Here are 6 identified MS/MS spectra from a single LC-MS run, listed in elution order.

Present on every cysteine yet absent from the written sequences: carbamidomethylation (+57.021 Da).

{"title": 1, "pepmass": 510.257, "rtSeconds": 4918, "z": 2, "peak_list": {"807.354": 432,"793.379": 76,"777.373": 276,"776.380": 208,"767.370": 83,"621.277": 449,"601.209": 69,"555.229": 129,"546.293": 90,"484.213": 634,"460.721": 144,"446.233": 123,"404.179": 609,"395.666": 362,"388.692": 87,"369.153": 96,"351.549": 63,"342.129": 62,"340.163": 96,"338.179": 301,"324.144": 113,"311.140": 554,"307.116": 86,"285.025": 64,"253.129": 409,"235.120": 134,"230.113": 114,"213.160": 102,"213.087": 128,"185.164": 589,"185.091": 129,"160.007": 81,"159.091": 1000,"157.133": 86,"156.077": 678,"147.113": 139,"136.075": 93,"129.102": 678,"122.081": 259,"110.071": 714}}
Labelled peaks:
* 110.071 = H immonium
* 156.077 = y1
* 159.091 = W immonium
* 185.091 = int SP
* 185.164 = a2
* 213.160 = b2
* 235.120 = y2-H2O
* 253.129 = y2
* 311.140 = y6^2
* 324.144 = int WH
* 340.163 = y3
* 369.153 = int HGSS
* 404.179 = y7^2
* 460.721 = y8^2
* 484.213 = y5
* 621.277 = y6
* 807.354 = y7
Interpretation: VIWHGSSPH
ID confidence: almost certain, 99%
Explained intensity: 65%

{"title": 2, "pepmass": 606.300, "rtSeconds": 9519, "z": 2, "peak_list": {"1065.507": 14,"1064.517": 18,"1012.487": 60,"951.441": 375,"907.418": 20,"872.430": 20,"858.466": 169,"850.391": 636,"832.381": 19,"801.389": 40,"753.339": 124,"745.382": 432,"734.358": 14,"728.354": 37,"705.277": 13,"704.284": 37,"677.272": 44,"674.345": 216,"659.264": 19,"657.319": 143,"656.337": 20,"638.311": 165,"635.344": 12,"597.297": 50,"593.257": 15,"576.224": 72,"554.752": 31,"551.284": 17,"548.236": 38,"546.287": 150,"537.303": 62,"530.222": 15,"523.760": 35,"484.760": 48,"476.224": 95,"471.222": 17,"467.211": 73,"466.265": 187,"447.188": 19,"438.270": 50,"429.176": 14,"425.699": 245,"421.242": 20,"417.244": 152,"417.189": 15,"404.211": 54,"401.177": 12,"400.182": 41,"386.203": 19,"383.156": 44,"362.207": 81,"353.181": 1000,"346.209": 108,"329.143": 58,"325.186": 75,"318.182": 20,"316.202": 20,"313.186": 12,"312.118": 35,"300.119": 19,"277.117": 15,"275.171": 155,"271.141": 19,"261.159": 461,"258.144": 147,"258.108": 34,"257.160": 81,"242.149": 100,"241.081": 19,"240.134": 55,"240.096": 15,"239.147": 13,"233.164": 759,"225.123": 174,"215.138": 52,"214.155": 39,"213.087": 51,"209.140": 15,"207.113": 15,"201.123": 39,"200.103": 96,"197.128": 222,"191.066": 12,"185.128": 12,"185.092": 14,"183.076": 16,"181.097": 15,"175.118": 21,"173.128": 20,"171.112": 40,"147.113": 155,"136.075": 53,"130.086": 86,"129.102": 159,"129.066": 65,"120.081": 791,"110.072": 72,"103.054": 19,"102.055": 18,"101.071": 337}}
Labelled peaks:
* 101.071 = Q immonium
* 102.055 = E immonium
* 120.081 = F immonium
* 129.102 = y1-H2O
* 130.086 = y1-NH3
* 147.113 = y1
* 185.092 = int PD-CO
* 197.128 = int LT-H2O
* 213.087 = int PD
* 215.138 = int LT
* 233.164 = a2
* 240.096 = int EQ-H2O
* 257.160 = y2-H2O
* 258.108 = int EQ
* 258.144 = y2-NH3
* 261.159 = b2
* 275.171 = y2
* 277.117 = int FE
* 300.119 = int PDS
* 362.207 = b3
* 386.203 = y3-H2O
* 404.211 = y3
* 417.189 = y7-NH3^2
* 425.699 = y7^2
* 447.188 = int PDSF
* 476.224 = y8^2
* 523.760 = y9-H2O^2
* 551.284 = y4
* 597.297 = p-H2O^2
* 638.311 = y5
* 704.284 = int PDSFEQ
* 753.339 = y6
* 832.381 = y7-H2O
* 850.391 = y7
* 951.441 = y8
* 1064.517 = y9
Interpretation: FLTPDSFEQK
ID confidence: almost certain, 99%
Explained intensity: 55%

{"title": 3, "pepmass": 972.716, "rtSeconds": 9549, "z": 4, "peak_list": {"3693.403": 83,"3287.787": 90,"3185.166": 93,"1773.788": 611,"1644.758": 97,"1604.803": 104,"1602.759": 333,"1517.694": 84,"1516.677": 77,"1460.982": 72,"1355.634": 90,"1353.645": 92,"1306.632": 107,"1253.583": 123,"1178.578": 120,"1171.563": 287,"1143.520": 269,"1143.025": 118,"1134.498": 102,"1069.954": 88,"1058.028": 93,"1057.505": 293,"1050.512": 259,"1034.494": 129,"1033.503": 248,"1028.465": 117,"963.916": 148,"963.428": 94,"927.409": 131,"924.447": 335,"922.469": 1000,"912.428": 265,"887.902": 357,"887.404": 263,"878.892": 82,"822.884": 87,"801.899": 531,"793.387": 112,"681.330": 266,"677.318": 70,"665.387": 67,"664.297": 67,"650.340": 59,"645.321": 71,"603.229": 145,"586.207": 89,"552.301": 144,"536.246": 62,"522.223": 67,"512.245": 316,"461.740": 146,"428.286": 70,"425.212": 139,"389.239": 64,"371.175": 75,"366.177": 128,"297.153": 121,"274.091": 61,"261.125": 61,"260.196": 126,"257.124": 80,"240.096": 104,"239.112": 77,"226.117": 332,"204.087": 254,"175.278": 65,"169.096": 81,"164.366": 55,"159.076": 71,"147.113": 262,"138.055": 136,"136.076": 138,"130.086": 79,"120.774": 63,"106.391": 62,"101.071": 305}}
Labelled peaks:
* 101.071 = Q immonium
* 130.086 = y1-NH3
* 136.076 = Y immonium
* 147.113 = y1
* 159.076 = int GT
* 169.096 = int PA
* 226.117 = int PQ
* 257.124 = int QQ
* 260.196 = y2
* 297.153 = int QPA
* 371.175 = int PCL
* 389.239 = y3
* 425.212 = int QPAQ
* 461.740 = y7^2
* 512.245 = int PQGTQ
* 552.301 = y4
* 586.207 = b7-NH3
* 603.229 = b7
* 645.321 = y10-NH3^2
* 665.387 = y5
* 677.318 = b14^2
* 681.330 = int PAQQQQ
* 793.387 = y13-NH3^2
* 801.899 = y13^2
* 822.884 = b16^2
* 878.892 = b17-NH3^2
* 887.404 = b17^2
* 887.902 = b17^2 M+1
* 922.469 = y7
* 927.409 = b18-NH3^2
* 1028.465 = b20^2
* 1033.503 = y8-NH3
* 1050.512 = y8
* 1057.505 = y18^2
* 1134.498 = b22-NH3^2
* 1143.025 = b22^2
* 1143.520 = b22^2 M+1
* 1178.578 = y9
* 1306.632 = y10
* 1353.645 = b14
* 1516.677 = b15
* 1644.758 = b16
* 1773.788 = b17
Interpretation: SGGSNAEPARPDITYQEPQGTQPAQQQQPCLYEIK with an M+1 precursor
ID confidence: highly likely, 90%
Explained intensity: 68%

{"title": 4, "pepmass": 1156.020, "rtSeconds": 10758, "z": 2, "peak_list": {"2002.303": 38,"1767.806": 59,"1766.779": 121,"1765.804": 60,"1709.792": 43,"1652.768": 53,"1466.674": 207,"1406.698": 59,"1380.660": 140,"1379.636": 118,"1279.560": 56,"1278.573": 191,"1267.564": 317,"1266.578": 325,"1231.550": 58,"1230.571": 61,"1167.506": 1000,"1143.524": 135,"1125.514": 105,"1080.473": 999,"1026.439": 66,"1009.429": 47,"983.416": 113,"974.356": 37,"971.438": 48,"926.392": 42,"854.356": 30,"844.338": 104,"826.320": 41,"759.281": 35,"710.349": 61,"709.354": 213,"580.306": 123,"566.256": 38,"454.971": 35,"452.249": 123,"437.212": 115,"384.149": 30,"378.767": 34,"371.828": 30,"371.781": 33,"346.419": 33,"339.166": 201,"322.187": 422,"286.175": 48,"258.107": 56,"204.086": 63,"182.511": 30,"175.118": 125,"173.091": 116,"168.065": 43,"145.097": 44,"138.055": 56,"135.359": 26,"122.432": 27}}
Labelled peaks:
* 145.097 = a2
* 173.091 = b2
* 175.118 = y1
* 322.187 = y2
* 437.212 = y3
* 566.256 = y4
* 826.320 = b10-H2O
* 844.338 = b10
* 926.392 = y7
* 983.416 = y8
* 1026.439 = b12-H2O
* 1080.473 = y9
* 1125.514 = b13-H2O
* 1143.524 = b13
* 1167.506 = y10
* 1230.571 = b14
* 1266.578 = y11
* 1379.636 = y12
* 1466.674 = y13
* 1765.804 = y17
Interpretation: TAAGDEGGGQSLVSPGSCLEDFR with an M+1 precursor
ID confidence: highly likely, 90%
Explained intensity: 62%

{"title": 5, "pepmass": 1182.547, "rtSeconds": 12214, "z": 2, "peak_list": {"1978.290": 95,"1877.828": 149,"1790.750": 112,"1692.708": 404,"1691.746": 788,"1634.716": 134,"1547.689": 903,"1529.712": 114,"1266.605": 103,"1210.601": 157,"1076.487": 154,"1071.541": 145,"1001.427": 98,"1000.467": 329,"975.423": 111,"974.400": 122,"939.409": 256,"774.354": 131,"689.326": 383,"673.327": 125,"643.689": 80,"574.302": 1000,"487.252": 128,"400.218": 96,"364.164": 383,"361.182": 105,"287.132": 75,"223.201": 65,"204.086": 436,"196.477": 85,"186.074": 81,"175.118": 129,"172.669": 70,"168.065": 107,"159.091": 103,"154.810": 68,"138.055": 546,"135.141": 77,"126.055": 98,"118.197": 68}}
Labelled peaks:
* 159.091 = W immonium
* 364.164 = y3
* 487.252 = b6
* 574.302 = y5
* 673.327 = b7
* 689.326 = y6
* 774.354 = y13^2
* 939.409 = y16^2
* 1076.487 = y9
* 1529.712 = y13-H2O
* 1547.689 = y13
* 1634.716 = y14
* 1691.746 = y15
* 1790.750 = b17
* 1877.828 = y16
Interpretation: SSLGAAWGSPCTLCQVDPICGK
ID confidence: highly likely, 90%
Explained intensity: 56%

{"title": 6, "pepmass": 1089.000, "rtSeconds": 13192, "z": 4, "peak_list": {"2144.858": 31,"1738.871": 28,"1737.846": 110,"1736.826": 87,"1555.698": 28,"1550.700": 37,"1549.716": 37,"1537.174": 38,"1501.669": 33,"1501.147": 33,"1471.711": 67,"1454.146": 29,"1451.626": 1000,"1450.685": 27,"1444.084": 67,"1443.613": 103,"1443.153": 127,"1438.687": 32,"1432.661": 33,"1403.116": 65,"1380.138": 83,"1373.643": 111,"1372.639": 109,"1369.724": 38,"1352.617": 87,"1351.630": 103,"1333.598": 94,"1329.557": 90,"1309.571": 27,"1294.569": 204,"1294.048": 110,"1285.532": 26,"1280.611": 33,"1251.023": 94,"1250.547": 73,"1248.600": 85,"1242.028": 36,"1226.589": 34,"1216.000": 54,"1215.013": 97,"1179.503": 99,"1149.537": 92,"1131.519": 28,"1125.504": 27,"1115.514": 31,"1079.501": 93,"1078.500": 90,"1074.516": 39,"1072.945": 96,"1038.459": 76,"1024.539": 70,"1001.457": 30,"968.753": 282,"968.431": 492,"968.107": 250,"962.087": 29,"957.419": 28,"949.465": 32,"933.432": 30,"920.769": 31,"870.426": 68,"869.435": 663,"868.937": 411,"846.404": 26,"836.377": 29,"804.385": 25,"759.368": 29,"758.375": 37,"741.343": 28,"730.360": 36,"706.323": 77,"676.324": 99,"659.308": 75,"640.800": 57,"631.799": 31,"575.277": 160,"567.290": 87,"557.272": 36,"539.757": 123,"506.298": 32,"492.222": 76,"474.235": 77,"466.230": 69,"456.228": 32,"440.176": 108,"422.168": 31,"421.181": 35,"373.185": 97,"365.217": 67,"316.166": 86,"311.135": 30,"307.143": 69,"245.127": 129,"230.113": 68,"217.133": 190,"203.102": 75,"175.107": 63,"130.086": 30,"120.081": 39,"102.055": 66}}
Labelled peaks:
* 102.055 = E immonium
* 120.081 = F immonium
* 130.086 = y1-NH3
* 175.107 = a2
* 203.102 = b2
* 230.113 = int ASA
* 307.143 = y2
* 316.166 = int PFA
* 373.185 = int PFQ
* 557.272 = b5-H2O
* 567.290 = y4
* 575.277 = b5
* 659.308 = b6-NH3
* 676.324 = b6
* 730.360 = y5
* 759.368 = b7-H2O
* 846.404 = b8-H2O
* 933.432 = b9-H2O
* 957.419 = y16^2
* 968.107 = y26^3
* 1038.459 = b10
* 1072.945 = y18^2
* 1179.503 = y20^2
* 1215.013 = y21^2
* 1242.028 = y22-NH3^2
* 1250.547 = y22^2
* 1280.611 = b12
* 1285.532 = y23-NH3^2
* 1294.048 = y23^2
* 1294.569 = y10-H2O
* 1329.557 = y24^2
* 1333.598 = b13-H2O
* 1351.630 = b13
* 1403.116 = y25^2
* 1432.661 = b14-H2O
* 1443.153 = y26-NH3^2
* 1450.685 = b14
* 1451.626 = y26^2
* 1454.146 = b29-H2O^2
* 1501.147 = y27^2
* 1555.698 = y12
* 2144.858 = y18
Interpretation: TTPFQTTSSSLEAVPFASAANVACGEGDKDETQSHYFLCK with an M+1 precursor
ID confidence: highly likely, 90%
Explained intensity: 43%

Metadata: Sample from Homo sapiens. Conditions of this sample: fraction: 10. The method of fragmentation was HCD.